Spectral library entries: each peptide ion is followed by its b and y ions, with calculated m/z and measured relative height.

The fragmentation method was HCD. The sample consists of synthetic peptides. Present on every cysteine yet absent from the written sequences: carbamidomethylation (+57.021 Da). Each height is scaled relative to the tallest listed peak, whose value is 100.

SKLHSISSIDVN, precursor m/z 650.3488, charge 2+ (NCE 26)
• 133.061 → 34 [y1]
• 216.134 → 2 [b2]
• 232.129 → 18 [y2]
• 329.218 → 1 [b3]
• 347.156 → 7 [y3]
• 420.732 → 2 [b8(2+)]
• 466.277 → 10 [b4]
• 477.274 → 6 [b9(2+)]
• 534.788 → 100 [b10(2+)]
• 553.309 → 4 [b5]
• 584.322 → 66 [b11(2+)]
• 634.304 → 3 [y6]
• 666.393 → 12 [b6]
• 753.425 → 6 [b7]
• 840.457 → 5 [b8]
• 953.541 → 19 [b9]
• 971.479 → 2 [y9]
• 1068.568 → 57 [b10]
• 1084.563 → 2 [y10]
• 1167.637 → 27 [b11]

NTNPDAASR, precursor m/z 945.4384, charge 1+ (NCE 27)
• 175.119 → 17 [y1]
• 216.098 → 7 [b2]
• 333.188 → 5 [y3]
• 404.225 → 100 [y4]
• 613.258 → 7 [b6]
• 616.305 → 13 [y6]
• 684.295 → 9 [b7]
• 831.396 → 5 [y8]

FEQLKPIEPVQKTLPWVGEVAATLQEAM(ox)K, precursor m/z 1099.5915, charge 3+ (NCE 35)
• 147.113 → 6 [y1]
• 277.118 → 28 [b2]
• 294.148 → 18 [y2]
• 365.185 → 11 [y3]
• 405.177 → 100 [b3]
• 494.228 → 10 [y4]
• 518.261 → 25 [b4]
• 622.286 → 6 [y5]
• 646.356 → 8 [b5]
• 735.371 → 7 [y6]
• 769.932 → 8 [b13(2+)]
• 823.416 → 3 [y15(2+)]
• 826.475 → 4 [b14(2+)]
• 836.418 → 7 [y7]
• 856.493 → 5 [b7]
• 907.455 → 8 [y8]
• 978.492 → 14 [y9]
• 985.535 → 13 [b8]
• 1077.561 → 5 [y10]
• 1181.656 → 10 [b10]
• 1263.625 → 17 [y12]
• 1309.715 → 6 [b11]
• 1362.693 → 6 [y13]
• 1437.810 → 4 [b12]
• 1645.825 → 18 [y15]

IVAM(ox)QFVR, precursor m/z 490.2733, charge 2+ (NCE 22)
• 175.119 → 6 [y1]
• 213.160 → 43 [b2]
• 274.187 → 3 [y2]
• 284.197 → 5 [b3]
• 348.679 → 2 [y5(2+)]
• 384.197 → 29 [y6(2+)]
• 421.256 → 4 [y3]
• 431.232 → 2 [b4]
• 433.731 → 14 [y7(2+)]
• 549.314 → 8 [y4]
• 559.291 → 1 [b5]
• 696.350 → 9 [y5]
• 706.359 → 2 [b6]
• 767.387 → 100 [y6]
• 805.428 → 2 [b7]
• 866.455 → 11 [y7]

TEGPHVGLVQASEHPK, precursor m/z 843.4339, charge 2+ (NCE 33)
• 147.113 → 17 [y1]
• 244.166 → 100 [y2]
• 288.119 → 8 [b3]
• 381.224 → 24 [y3]
• 510.267 → 11 [y4]
• 522.231 → 42 [b5]
• 597.299 → 11 [y5]
• 621.299 → 46 [b6]
• 651.352 → 7 [y12(2+)]
• 668.336 → 17 [y6]
• 678.321 → 15 [b7]
• 699.878 → 16 [y13(2+)]
• 721.855 → 8 [b14(2+)]
• 728.389 → 28 [y14(2+)]
• 791.405 → 20 [b8]
• 796.395 → 16 [y7]
• 890.473 → 19 [b9]
• 895.463 → 19 [y8]
• 1008.547 → 9 [y9]
• 1018.532 → 16 [b10]
• 1065.569 → 92 [y10]
• 1089.569 → 7 [b11]
• 1164.637 → 28 [y11]
• 1176.601 → 6 [b12]
• 1305.643 → 23 [b13]
• 1442.702 → 11 [b14]

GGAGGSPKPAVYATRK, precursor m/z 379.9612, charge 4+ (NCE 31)
• 115.050 → 25 [b2]
• 147.113 → 11 [y1]
• 186.087 → 10 [b3]
• 238.153 → 7 [y4(2+)]
• 303.214 → 3 [y2]
• 319.685 → 31 [y5(2+)]
• 369.219 → 5 [y6(2+)]
• 377.561 → 5 [y10(3+)]
• 404.262 → 32 [y3]
• 406.572 → 2 [y11(3+)]
• 425.579 → 2 [y12(3+)]
• 444.586 → 13 [y13(3+)]
• 453.264 → 24 [y8(2+)]
• 475.299 → 93 [y4]
• 517.311 → 5 [y9(2+)]
• 565.838 → 15 [y10(2+)]
• 609.354 → 5 [y11(2+)]
• 637.864 → 4 [y12(2+)]
• 638.362 → 100 [y5]
• 666.375 → 29 [y13(2+)]
• 737.430 → 12 [y6]
• 780.400 → 4 [b10]
• 808.468 → 10 [y7]
• 905.520 → 48 [y8]

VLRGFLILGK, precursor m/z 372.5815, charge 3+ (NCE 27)
• 147.113 → 24 [y1]
• 159.113 → 4 [y3(2+)]
• 185.134 → 1 [b3(2+)]
• 204.134 → 88 [y2]
• 213.160 → 2 [b2]
• 215.655 → 8 [y4(2+)]
• 272.197 → 1 [y5(2+)]
• 287.179 → 2 [b5(2+)]
• 317.218 → 100 [y3]
• 343.721 → 2 [b6(2+)]
• 369.261 → 3 [b3]
• 426.282 → 3 [b4]
• 430.302 → 50 [y4]
• 452.292 → 20 [y8(2+)]
• 508.834 → 91 [y9(2+)]
• 543.386 → 9 [y5]
• 573.351 → 72 [b5]
• 686.435 → 97 [b6]
• 747.476 → 1 [y7]
• 799.519 → 14 [b7]

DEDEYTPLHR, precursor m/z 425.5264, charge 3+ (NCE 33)
• 156.593 → 1 [y2(2+)]
• 175.119 → 35 [y1]
• 245.077 → 45 [b2]
• 261.661 → 34 [y4(2+)]
• 312.178 → 35 [y2]
• 312.185 → 35 [y5(2+)]
• 360.104 → 8 [b3]
• 393.716 → 1 [y6(2+)]
• 425.262 → 42 [y3]
• 489.146 → 4 [b4]
• 515.751 → 1 [y8(2+)]
• 522.315 → 100 [y4]
• 623.362 → 31 [y5]
• 786.426 → 14 [y6]

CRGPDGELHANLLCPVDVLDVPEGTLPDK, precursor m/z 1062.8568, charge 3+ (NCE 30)
• 147.113 → 11 [y1]
• 317.139 → 4 [b2]
• 359.193 → 52 [y3]
• 472.277 → 7 [y4]
• 511.727 → 28 [b9(2+)]
• 547.246 → 20 [b10(2+)]
• 573.324 → 4 [y5]
• 586.240 → 30 [b5]
• 604.267 → 100 [b11(2+)]
• 630.346 → 11 [y6]
• 660.809 → 74 [b12(2+)]
• 717.351 → 45 [b13(2+)]
• 772.304 → 15 [b7]
• 797.367 → 42 [b14(2+)]
• 856.441 → 73 [y8]
• 877.438 → 6 [y16(2+)]
• 885.388 → 18 [b8]
• 895.427 → 8 [b16(2+)]
• 952.941 → 16 [b17(2+)]
• 955.509 → 18 [y9]
• 1002.475 → 10 [b18(2+)]
• 1022.447 → 14 [b9]
• 1070.536 → 18 [y10]
• 1116.530 → 14 [b20(2+)]
• 1183.620 → 21 [y11]
• 1282.689 → 13 [y12]
• 1397.716 → 13 [y13]
• 1433.695 → 13 [b13]
• 1593.837 → 29 [y15]
• 1753.868 → 10 [y16]

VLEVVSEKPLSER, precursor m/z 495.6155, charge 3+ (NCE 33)
• 175.119 → 23 [y1]
• 213.160 → 38 [b2]
• 301.169 → 5 [y5(2+)]
• 342.202 → 25 [b3]
• 365.216 → 7 [y6(2+)]
• 391.194 → 7 [y3]
• 441.271 → 4 [b4]
• 473.254 → 38 [y8(2+)]
• 504.278 → 3 [y4]
• 522.788 → 65 [y9(2+)]
• 572.322 → 42 [y10(2+)]
• 601.330 → 96 [y5]
• 636.843 → 100 [y11(2+)]
• 693.385 → 44 [y12(2+)]
• 729.425 → 21 [y6]
• 858.468 → 15 [y7]
• 945.500 → 45 [y8]
• 1044.568 → 21 [y9]
• 1143.637 → 4 [y10]

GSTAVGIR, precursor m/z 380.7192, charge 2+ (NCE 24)
• 145.061 → 8 [b2]
• 175.119 → 7 [y1]
• 222.650 → 5 [y4(2+)]
• 246.108 → 3 [b3]
• 258.169 → 8 [y5(2+)]
• 288.203 → 4 [y2]
• 308.692 → 6 [y6(2+)]
• 317.146 → 7 [b4]
• 345.224 → 73 [y3]
• 416.214 → 1 [b5]
• 444.293 → 100 [y4]
• 515.330 → 74 [y5]
• 616.378 → 27 [y6]